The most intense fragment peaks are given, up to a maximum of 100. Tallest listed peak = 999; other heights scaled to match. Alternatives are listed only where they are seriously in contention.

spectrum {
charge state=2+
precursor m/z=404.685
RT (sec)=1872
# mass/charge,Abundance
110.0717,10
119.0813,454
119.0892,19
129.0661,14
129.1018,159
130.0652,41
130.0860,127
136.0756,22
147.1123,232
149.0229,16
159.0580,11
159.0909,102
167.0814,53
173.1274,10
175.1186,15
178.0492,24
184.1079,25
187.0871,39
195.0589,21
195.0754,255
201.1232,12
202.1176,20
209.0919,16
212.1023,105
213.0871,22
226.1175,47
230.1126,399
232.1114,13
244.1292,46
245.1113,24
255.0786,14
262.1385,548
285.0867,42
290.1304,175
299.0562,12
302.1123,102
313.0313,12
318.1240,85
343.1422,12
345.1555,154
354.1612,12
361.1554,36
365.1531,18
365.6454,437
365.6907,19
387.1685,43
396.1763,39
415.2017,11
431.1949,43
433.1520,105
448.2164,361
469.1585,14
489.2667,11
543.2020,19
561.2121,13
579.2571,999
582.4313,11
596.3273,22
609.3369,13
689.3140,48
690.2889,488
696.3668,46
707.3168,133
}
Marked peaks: 147.11 y_1+; 262.14 y_2+; 448.22 y_3+; 579.26 y_4+; 290.13 y_4++; 707.32 y_5+; 354.16 y_5++; 230.11 b_2+; 361.16 b_3+; 129.10 y_1-H2O+; 130.09 y_1-NH3+; 244.13 y_2-H2O+; 245.11 y_2-NH3+; 431.19 y_3-NH3+; 690.29 y_5-NH3+; 345.16 y_5-H2O++; 212.10 b_2-H2O+; 213.09 b_2-NH3+; 343.14 b_3-H2O+; 202.12 a_2+; 302.11 internal WD; 318.12 internal MW; 433.15 internal MWD; 561.21 internal QMWD; 159.09 W immonium
Best hit: TQMWDK (confidence 99%)
Modifications: none; Chemical formula: C35H53N9O11S; Explained intensity: 70%; Source protein: Transmembrane emp24 domain-containing protein 4 (TMED4, Q7Z7H5); Location: 58-63; Measured neutral mass: 807.355 Da

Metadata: Sample: Homo sapiens. The protein sample was treated with trypsin for digestion. Fragmentation by HCD.